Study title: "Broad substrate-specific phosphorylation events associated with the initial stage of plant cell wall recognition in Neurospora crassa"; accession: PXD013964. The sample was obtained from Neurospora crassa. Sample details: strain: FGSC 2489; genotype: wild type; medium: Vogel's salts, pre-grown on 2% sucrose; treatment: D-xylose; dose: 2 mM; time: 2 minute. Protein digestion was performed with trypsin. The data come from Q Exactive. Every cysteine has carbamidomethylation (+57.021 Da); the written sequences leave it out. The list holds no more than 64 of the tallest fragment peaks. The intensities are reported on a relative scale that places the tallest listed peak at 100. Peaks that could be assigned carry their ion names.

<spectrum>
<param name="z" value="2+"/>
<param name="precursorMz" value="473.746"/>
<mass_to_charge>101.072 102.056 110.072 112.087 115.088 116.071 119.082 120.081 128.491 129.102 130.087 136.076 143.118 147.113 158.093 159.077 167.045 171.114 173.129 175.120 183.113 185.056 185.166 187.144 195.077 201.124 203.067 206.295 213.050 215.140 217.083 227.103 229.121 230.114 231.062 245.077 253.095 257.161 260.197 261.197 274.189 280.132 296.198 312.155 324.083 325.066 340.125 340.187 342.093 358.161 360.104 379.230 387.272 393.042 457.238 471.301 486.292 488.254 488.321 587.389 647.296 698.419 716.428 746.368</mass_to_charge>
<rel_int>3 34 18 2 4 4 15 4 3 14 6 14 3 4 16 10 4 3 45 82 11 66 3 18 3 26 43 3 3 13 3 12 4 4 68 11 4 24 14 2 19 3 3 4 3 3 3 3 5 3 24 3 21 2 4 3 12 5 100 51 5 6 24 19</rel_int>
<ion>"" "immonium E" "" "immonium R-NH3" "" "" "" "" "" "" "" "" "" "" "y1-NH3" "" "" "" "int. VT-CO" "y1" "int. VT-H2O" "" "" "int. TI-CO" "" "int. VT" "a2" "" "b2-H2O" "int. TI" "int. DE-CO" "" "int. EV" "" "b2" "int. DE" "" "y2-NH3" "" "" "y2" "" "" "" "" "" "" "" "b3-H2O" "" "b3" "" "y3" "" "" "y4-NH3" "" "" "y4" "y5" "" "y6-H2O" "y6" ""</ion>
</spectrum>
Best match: DDEVTIVR - very strong, 99%
Chemical formula: C39H67N11O16 | Share of listed intensity explained: 69% | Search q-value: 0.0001 | Source protein: Ribosomal protein L26 (NCU03565, Q1K4V7) | Position in protein: 53-60 | Protein's organism: Neurospora crassa | Precursor neutral mass: 945.477 Da | Residues whose order the peaks leave open: none